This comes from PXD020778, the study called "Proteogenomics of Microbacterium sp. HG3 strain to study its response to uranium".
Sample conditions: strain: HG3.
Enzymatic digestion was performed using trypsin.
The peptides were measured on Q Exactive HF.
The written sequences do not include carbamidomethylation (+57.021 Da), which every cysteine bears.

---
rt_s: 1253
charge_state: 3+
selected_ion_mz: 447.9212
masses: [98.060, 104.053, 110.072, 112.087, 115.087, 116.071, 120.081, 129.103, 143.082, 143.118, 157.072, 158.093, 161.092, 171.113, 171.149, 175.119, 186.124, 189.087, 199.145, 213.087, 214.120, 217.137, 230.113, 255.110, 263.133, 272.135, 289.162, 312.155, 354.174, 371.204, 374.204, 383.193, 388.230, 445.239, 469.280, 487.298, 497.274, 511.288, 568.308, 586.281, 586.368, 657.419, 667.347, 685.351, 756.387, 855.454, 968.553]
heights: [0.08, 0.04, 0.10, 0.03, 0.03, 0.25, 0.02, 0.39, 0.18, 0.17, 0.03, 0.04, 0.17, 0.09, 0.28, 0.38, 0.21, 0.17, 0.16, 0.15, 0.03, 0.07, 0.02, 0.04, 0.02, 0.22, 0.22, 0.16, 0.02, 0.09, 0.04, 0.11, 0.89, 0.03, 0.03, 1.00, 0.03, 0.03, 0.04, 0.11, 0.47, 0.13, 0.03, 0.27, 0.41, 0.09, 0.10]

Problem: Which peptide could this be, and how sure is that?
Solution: STGKPDVAVVVNR [firm, 99%]

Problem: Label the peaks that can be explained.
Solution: R-NH3 immonium (112.09) | internal VA-CO (143.12) | y1-NH3 (158.09) | a2 (161.09) | internal VA (171.11) | internal VV-CO (171.15) | y1 (175.12) | internal GK (186.12) | b2 (189.09) | internal VV (199.15) | internal PD (213.09) | internal VN (214.12) | y2-NH3 (272.14) | y2 (289.16) | internal PDV (312.16) | y3-NH3 (371.20) | b4 (374.20) | internal PDVA (383.19) | y3 (388.23) | y4 (487.30) | b6 (586.28) | y5 (586.37) | b7-H2O (667.35) | b7 (685.35) | b8 (756.39) | b9 (855.45) | y9 (968.55)